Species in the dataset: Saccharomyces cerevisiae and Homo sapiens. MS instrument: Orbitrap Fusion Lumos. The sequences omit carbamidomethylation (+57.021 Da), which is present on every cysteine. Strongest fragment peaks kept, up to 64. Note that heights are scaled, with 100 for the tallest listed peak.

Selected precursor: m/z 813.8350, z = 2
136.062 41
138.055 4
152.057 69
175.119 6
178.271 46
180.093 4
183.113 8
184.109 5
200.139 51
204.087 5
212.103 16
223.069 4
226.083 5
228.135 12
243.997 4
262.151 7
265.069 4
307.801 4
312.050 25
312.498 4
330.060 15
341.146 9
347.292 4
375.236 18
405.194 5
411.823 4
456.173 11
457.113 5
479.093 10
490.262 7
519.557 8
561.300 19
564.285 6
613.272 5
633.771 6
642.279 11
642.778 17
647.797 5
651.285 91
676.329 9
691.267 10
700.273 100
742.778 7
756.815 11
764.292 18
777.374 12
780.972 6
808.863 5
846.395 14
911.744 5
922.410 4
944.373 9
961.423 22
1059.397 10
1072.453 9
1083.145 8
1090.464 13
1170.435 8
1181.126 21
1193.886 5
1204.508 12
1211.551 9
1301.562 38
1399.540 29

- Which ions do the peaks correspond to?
  * 175.119 = y1
* 184.109 = int(PN-CO)
* 200.139 = a2
* 212.103 = int(PN)
* 228.135 = b2
* 262.151 = y2
* 341.146 = int(PNE)
* 375.236 = y3
* 456.173 = int(PNED)
* 490.262 = y4
* 561.300 = y5
* 651.285 = y12-H3PO4^2
* 676.329 = y6
* 691.267 = y12-H2O^2
* 700.273 = y12^2
* 756.815 = y13^2
* 777.374 = y7
* 846.395 = y8-H3PO4
* 944.373 = y8
* 961.423 = y9-H3PO4
* 1059.397 = y9
* 1090.464 = y10-H3PO4
* 1170.435 = y10-H2O
* 1204.508 = y11-H3PO4
* 1301.562 = y12-H3PO4
* 1399.540 = y12

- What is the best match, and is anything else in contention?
  NLPNEDS(+79.97)TDADLSR
Match probability: 0.98
Runners-up: -

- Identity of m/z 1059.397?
  Ion: y9. m/z: 1059.397. Corresponds to the last 9 residues (DSTDADLSR), charge 1+.

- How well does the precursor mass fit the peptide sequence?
  The m/z calculates to 813.8358, so the error is -1.0 ppm.

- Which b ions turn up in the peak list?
  b2.

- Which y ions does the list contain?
  y1, y2, y3, y4, y5, y6, y7, y8, y9, y12 and y13.